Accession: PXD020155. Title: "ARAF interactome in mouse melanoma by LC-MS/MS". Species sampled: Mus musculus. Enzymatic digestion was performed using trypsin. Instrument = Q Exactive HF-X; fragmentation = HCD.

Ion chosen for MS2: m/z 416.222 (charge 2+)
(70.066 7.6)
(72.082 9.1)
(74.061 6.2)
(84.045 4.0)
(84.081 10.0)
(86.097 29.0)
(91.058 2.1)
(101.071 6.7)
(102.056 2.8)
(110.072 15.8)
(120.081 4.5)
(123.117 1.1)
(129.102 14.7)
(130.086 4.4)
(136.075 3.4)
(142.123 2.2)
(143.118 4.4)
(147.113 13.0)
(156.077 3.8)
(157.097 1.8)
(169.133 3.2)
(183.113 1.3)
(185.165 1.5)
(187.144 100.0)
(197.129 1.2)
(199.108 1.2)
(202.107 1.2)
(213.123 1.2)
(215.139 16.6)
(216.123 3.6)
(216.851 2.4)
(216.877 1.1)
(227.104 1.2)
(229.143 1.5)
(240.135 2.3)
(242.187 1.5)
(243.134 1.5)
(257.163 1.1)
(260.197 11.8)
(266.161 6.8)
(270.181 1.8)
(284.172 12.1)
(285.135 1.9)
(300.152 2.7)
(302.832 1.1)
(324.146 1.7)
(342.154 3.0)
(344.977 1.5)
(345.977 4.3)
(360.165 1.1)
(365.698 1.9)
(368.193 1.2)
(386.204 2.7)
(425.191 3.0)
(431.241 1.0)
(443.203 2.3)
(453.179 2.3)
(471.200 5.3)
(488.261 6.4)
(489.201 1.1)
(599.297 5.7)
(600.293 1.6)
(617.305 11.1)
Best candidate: TLEGFHK [very strong, 99%]
Chemical formula: C38H58N10O11
Bonds covered: 6 of 6
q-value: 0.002
Protein match: HECT domain E3 ubiquitin protein ligase 4 (Hectd4, E9Q2E4)
Organism: Mus musculus
Order not fixed by the main ion series: none
Fragment annotation: 74.06 a1+, 84.05 imm. E-H2O, 84.08 imm. K-NH3, 86.10 imm. L/I, 102.06 imm. E, 110.07 imm. H, 120.08 imm. F, 129.10 y1-H2O+, 130.09 y1-NH3+, 147.11 y1+, 187.14 a2+, 197.13 b2-H2O+, 215.14 b2+, 243.13 int LE, 266.16 y2-H2O+, 284.17 y2+, 285.14 int FH, 300.15 y5-H2O++, 342.15 int GFH, 365.70 y6++, 431.24 y3+, 471.20 int EGFH, 488.26 y4+, 599.30 y5-H2O+, 617.31 y5+